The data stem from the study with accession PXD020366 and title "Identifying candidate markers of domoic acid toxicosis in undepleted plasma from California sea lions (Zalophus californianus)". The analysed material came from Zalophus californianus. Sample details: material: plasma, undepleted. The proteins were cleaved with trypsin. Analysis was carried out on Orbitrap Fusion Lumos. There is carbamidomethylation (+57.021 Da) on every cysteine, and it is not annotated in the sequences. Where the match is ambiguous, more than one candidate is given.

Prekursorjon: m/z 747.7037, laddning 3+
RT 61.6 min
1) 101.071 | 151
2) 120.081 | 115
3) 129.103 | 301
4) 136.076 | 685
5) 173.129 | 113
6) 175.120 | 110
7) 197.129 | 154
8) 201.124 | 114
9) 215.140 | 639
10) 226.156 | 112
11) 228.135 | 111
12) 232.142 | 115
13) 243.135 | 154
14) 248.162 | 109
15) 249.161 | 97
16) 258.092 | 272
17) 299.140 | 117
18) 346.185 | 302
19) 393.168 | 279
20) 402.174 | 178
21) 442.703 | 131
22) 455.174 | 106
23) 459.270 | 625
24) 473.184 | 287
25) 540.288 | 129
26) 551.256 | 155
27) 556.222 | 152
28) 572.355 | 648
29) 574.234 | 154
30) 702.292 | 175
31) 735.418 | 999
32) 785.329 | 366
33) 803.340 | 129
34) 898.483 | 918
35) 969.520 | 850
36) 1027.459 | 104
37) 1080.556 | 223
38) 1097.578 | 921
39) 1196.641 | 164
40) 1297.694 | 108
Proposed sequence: ELPCSQTQTVQAYYILNGR [near certain, 99%]
Modified residues: only the fixed ones
Formula: C97H153N27O32S
Backbone bonds with an ion: 12 of 18
Taxon: Zalophus californianus
Order not shown by the fragments: E1-L2, P3-Q8
Annotated peaks:
ion	m/z
y1	175.120
y2	232.142
y3	346.185
y4	459.270
y5	572.355
y6	735.418
y7	898.483
y8	969.520
y9	1097.578
y10	1196.641
y11	1297.694
b2	243.135
y9-NH3	1080.556
b9-H2O	1027.459
a2	215.140
internal-TV-CO	173.129
internal-TV	201.124
internal-VQ	228.135
internal-PC	258.092
internal-PCSQ	473.184
internal-PCSQT	574.234
internal-PCSQTQ	702.292
Imm-Q	101.071
Imm-Y	136.076